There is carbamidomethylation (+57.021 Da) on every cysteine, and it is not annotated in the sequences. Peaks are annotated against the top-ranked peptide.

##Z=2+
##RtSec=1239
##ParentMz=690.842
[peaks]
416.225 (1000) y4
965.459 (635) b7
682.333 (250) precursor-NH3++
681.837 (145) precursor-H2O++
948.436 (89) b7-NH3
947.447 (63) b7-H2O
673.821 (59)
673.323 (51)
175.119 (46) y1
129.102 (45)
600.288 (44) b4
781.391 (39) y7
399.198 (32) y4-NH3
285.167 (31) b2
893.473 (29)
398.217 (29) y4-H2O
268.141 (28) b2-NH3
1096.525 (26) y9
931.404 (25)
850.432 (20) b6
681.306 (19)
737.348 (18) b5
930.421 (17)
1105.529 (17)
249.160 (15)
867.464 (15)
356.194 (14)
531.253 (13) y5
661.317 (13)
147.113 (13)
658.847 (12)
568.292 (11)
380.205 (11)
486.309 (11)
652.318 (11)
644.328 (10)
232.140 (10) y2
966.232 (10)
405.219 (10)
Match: QRWEHIDPSGR
Estimated confidence: almost certain
PTMs: none | Elemental formula: C59H89N21O18 | Calculated monoisotopic mass: 1379.6694 Da | Matched intensity: 86% | Measured neutral mass: 1379.669 Da | Residues the ladder does not order: Q1-R2, W3-E4, P8-S9

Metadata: Recorded for this sample: run type: standard. Acquired with HCD fragmentation. Sample: chemically synthesised peptides.